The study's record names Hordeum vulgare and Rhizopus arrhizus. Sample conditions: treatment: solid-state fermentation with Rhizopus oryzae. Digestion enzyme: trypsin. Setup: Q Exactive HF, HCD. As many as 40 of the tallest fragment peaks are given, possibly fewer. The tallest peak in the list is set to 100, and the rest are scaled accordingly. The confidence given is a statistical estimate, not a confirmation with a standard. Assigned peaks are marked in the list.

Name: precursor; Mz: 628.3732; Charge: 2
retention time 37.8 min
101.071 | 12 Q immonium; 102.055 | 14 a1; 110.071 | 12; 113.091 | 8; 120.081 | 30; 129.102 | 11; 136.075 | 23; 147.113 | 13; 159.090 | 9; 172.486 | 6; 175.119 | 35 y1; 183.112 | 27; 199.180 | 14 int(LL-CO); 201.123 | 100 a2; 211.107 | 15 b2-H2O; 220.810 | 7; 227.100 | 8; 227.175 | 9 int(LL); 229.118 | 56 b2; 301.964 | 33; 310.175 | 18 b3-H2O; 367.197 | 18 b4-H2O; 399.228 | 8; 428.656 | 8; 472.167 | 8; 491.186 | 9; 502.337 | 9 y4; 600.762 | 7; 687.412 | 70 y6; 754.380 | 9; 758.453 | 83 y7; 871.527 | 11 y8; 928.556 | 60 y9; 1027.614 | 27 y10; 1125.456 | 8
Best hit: EVVGLAGQTLLR [0.99]
Molecular formula: C55H98N16O17
Calculated mass: 1254.7296 Da
Error: +1.8 ppm
Matched intensity: 69%
Bonds covered: 7 of 11